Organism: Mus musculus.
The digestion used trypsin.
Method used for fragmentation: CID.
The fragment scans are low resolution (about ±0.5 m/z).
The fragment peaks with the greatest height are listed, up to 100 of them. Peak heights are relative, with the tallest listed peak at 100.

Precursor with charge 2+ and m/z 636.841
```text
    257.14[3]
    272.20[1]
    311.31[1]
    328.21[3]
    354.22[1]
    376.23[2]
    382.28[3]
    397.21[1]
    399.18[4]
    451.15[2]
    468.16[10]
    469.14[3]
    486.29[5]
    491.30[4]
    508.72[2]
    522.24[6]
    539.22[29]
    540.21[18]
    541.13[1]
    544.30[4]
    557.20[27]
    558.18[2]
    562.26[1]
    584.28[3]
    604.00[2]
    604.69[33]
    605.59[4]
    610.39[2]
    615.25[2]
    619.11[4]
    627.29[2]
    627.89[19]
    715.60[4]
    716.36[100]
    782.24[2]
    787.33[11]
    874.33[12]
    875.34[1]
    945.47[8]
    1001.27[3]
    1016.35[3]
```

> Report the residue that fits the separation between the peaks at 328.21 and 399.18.
The step is 70.97; alanine (A) has residue mass 71.04 and matches it.

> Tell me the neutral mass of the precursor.
The expression (m/z − 1.00728) × 2 evaluates to 1271.667 Da.

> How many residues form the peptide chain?
Residue count: 12.

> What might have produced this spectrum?
NAAAASAPGADK[TMT6plex]
Confidence in the match: very high, 99%

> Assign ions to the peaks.
b3 257.14; b4 328.21; y1 376.23; b5-17 382.28; b5 399.18; b6-18 468.16; b6 486.29; y2 491.30; b7-18 539.22; b7 557.20; b7+i 558.18; y3 562.26; precursor-18(2+) 627.89; y5 716.36; b10 782.24; y6 787.33; y7 874.33; y7+i 875.34; y8 945.47; y9 1016.35

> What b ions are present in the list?
b3, b4, b5, b6, b7 and b10.

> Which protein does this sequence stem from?
Large ribosomal subunit protein mL53 (Mrpl53, Q9D1H8), residues 98 to 109.